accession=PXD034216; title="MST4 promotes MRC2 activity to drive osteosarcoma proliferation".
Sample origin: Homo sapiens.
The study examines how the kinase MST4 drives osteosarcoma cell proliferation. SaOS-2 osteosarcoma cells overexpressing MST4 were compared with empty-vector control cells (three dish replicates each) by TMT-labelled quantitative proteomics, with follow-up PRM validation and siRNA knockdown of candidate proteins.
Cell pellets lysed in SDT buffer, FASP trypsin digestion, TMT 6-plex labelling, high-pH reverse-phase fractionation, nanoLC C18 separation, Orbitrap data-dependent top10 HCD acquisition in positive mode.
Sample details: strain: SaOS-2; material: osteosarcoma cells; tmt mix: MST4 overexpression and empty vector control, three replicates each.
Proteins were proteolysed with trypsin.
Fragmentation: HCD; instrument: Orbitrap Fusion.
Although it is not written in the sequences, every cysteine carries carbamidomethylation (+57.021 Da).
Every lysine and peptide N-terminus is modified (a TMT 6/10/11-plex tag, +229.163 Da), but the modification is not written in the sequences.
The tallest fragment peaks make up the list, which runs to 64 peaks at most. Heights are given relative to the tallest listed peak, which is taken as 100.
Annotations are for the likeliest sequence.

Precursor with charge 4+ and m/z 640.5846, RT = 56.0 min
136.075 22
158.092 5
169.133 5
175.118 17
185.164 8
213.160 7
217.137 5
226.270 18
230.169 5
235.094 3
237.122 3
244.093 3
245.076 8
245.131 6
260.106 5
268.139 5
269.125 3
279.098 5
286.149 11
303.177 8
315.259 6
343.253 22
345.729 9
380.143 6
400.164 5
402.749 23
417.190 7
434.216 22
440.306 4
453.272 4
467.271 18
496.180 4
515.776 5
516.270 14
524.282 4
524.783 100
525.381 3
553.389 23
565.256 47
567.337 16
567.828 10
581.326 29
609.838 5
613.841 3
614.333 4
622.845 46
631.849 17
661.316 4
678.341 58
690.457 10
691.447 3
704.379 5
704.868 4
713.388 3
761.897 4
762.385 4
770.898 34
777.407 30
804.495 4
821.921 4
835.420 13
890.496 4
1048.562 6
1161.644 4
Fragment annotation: {"y1+": 175.118, "y2+": 303.177, "y3+": 434.216, "y4+": 565.256, "y5+": 678.341, "y6+": 777.407, "y7+": 890.496, "b1+": 343.253, "b2+": 440.306, "b3+": 553.389, "b4+": 690.457, "b4++": 345.729, "b5+": 804.495, "b5++": 402.749, "b6++": 467.271, "b7+": 1048.562, "b7++": 524.783, "b8+": 1161.644, "b8++": 581.326, "b9++": 631.849, "b10++": 713.388, "b11++": 770.898, "b12++": 835.420, "y1-NH3+": 158.092, "y2-NH3+": 286.149, "y3-NH3+": 417.190, "y5-NH3+": 661.316, "b7-H2O++": 515.776, "b7-NH3++": 516.270, "b9-H2O++": 622.845, "b10-H2O++": 704.379, "b10-NH3++": 704.868, "b11-H2O++": 761.897, "b11-NH3++": 762.385, "a1+": 315.259, "int(LV-CO)": 185.164, "int(LV)": 213.160, "int(LM-CO)": 217.137, "int(NE)": 244.093, "int(ED)": 245.076, "int(LM)": 245.131, "int(MQ)": 260.106, "int(YD)": 279.098, "int(TYD)": 380.143, "int(HNED)": 496.180, "immonium Y": 136.075, "cleaved tag": 230.169}
Match: IPIHNEDITYDELVLMMQR
Chance of being right: 0.99
Other contenders: nothing close
Molecular formula: C110[13C]4H184N27[15N]O34S2
Theoretical neutral mass: 2558.3076 Da
Precursor mass error: +0.7 ppm
Intensity explained: 88%
Bond coverage: 18 of 18
Protein match: Protein TFG (TFG, Q92734)
Species: Homo sapiens
Residues the ladder does not order: none